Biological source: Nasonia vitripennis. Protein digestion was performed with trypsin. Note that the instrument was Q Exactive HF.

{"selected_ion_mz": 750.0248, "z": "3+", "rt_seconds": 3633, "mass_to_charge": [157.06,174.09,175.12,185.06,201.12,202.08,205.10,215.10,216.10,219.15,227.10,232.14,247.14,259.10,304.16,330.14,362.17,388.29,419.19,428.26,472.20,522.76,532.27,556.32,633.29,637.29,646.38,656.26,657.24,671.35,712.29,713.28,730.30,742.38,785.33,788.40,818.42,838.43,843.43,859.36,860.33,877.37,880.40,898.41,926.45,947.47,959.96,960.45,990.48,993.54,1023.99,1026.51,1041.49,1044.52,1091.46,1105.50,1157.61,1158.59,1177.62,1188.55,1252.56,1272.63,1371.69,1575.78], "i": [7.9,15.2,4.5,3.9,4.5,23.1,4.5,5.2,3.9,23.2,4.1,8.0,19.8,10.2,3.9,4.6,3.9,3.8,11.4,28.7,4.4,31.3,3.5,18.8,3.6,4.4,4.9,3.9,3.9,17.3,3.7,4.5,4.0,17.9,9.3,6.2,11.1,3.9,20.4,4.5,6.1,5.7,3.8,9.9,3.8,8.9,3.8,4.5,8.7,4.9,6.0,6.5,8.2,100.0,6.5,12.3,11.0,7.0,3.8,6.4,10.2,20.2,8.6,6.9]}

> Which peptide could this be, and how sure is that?
NSGAEDVGFVDIPEGDEEKLK [near certain]

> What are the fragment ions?
1044.52 y9, 522.76 y9++, 202.08 b2, 1272.63 y11, 174.09 a2, 419.19 int(DVGF), 818.42 y7, 1157.61 y10, 259.10 b3, 947.47 y8, 1371.69 y12, 1575.78 y14, 1091.46 b11, 1026.51 y9-H2O, 788.40 y14++, 860.33 b9-NH3, 1023.99 y19++, 877.37 b9, 215.10 int(DV), 646.38 y5, 330.14 b4, 713.28 b8-NH3, 859.36 b9-H2O, 205.10 int(GF), 227.10 int(PE), 730.30 b8, 304.16 int(VGF), 216.10 int(SGA), 657.24 int(PEGDEE), 362.17 int(FVD), 185.06 b2-NH3, 388.29 y3, 959.96 y17++, 712.29 b8-H2O
Probable co-eluting peptide: VFFDM(ox)TADGAPVGR, charge 2, m/z 749.85; its peaks: 175.12 y1, 232.14 y2, 247.14 b2, 428.26 y4, 556.32 y6, 671.35 y7, 742.38 y8, 843.43 y9, 1105.50 y11, 1252.56 y12